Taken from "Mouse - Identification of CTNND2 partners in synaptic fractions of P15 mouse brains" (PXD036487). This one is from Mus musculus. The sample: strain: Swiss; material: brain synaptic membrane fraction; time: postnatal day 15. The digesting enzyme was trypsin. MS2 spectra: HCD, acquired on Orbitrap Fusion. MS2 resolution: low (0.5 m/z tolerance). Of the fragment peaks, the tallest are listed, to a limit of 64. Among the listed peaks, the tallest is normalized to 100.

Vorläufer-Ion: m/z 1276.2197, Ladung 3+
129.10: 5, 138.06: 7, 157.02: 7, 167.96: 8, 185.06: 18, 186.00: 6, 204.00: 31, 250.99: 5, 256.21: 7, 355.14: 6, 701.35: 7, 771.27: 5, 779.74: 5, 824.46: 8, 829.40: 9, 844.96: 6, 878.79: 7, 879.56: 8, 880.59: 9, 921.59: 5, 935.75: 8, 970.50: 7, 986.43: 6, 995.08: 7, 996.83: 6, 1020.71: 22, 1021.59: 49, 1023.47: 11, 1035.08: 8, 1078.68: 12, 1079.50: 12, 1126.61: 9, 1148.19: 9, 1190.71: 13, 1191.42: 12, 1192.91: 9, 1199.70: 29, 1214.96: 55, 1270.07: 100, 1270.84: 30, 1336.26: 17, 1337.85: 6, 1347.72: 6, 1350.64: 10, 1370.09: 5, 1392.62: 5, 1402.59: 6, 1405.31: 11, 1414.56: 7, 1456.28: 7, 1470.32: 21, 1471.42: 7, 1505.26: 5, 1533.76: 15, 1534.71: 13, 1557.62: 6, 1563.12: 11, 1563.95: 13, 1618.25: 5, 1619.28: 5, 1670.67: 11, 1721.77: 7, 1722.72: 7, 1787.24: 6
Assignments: 204.00 y(2), 1470.32 y(14), 880.59 y(17)++, 1021.59 y(20)++, 1402.59 y(27)++, 1563.95 y(30)++, 1721.77 y(33)++, 1148.19 y(33)+++, 1214.96 y(35)+++, 185.06 b(2), 256.21 b(3), 701.35 b(7), 1023.47 b(10), 921.59 b(18)++, 129.10 y(1)-H2O, 157.02 a(2), 1191.42 y(34)+++ or y(23)-H2O++, 1270.07 prec-H2O+++, 1471.42 y(14) isotope
Peptide: LAAETSQGQHMGTDELDGLLCGETN[+0.9840]GKDTESSGCWGK (weak) / LAAETSQGQ[+0.9840]HMGTDELDGLLCGETNGKDTESSGCWGK (very weak) / LAAETSQ[+0.9840]GQHMGTDELDGLLCGETNGKDTESSGCWGK (very weak)
Precursor neutral mass: 3825.637 Da